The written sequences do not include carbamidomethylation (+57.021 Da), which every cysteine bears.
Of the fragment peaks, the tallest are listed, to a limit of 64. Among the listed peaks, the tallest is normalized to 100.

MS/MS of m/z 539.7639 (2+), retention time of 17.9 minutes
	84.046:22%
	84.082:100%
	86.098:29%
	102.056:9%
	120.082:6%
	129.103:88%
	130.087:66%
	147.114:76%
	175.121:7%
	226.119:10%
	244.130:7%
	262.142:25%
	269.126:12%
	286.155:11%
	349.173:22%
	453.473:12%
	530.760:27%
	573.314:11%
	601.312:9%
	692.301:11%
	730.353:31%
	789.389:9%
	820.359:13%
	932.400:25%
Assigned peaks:
| m/z | ion |
|---|---|
| 84.046 | Imm-E-H2O |
| 84.082 | Imm-K-NH3 |
| 102.056 | a1 |
| 120.082 | Imm-F |
| 129.103 | y1-H2O |
| 130.087 | y1-NH3 |
| 147.114 | y1 |
| 244.130 | y2-H2O |
| 262.142 | y2 |
| 269.126 | b2-NH3 |
| 286.155 | b2 |
| 349.173 | y3 |
| 530.760 | precursor-H2O++ |
| 573.314 | a5 |
| 601.312 | b5 |
| 730.353 | b6 |
| 932.400 | b8 |
Candidate: ERFPAESDK (prob. 0.99)
PTMs: none; Calculated mass: 1077.5091 Da; Precursor error: +3.9 ppm; Cleavages seen: 5 of 8; Protein: Calcium-binding and coiled-coil domain-containing protein 1 (CALCOCO1, Q9P1Z2); Precursor neutral mass: 1077.513 Da

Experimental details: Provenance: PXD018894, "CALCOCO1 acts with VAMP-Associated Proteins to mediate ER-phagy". Organism of origin: Homo sapiens. Experimental condition: strain: Flp-In T-REx HEK293; material: cell lysate; genotype: stable expression of EGFP-CALCOCO1; treatment: bait: EGFP-CALCOCO1; extract: GFP immunoprecipitate. Enzyme: trypsin. Instrument: Q Exactive (fragmentation by HCD).